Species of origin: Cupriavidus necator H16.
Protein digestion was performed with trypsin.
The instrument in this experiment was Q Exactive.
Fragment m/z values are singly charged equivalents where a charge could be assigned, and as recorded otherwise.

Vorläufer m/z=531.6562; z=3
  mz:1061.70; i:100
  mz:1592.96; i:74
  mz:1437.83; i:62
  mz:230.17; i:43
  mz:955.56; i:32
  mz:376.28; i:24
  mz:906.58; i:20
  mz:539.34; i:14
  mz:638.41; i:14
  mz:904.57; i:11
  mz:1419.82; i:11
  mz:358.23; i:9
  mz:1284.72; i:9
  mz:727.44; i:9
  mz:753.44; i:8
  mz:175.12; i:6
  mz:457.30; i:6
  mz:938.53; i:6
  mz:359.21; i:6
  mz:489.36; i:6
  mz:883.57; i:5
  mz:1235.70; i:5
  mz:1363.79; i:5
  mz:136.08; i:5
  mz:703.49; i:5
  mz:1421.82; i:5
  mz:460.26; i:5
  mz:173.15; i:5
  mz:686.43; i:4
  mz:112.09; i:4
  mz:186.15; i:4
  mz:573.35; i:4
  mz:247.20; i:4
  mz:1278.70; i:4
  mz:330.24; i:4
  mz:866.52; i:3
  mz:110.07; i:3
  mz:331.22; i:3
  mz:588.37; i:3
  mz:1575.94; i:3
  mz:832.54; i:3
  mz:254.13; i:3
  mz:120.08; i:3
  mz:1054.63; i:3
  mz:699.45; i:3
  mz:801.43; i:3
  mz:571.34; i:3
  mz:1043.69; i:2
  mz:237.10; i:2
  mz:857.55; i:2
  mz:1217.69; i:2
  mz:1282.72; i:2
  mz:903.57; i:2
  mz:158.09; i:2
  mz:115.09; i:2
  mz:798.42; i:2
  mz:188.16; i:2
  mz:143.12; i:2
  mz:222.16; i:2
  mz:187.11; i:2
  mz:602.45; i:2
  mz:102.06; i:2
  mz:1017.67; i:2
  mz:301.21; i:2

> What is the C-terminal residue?
K = lysine.

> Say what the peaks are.
376.28 is y1 +K[TMT6plex], 539.34 is y2 +Y, 638.41 is y3 +V, 753.44 is y4 +D, 866.52 is y5 +I, 358.23 is b1 +[TMT6plex]-Q, 457.30 is b2 +V, 571.34 is b3 +N, 727.44 is b4 +R, 955.56 is b6 +ID, 1054.63 is b7 +V, 1217.69 is b8 +Y, 938.53 is b6-NH3, 330.24 is a1, 699.45 is a4, 1592.96 is prec, 112.09 is imm(R-NH3), 136.08 is imm(Y), 230.17 is tag ion

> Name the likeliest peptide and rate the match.
- [TMT6plex]-QVNRIDVYK[TMT6plex] 0.99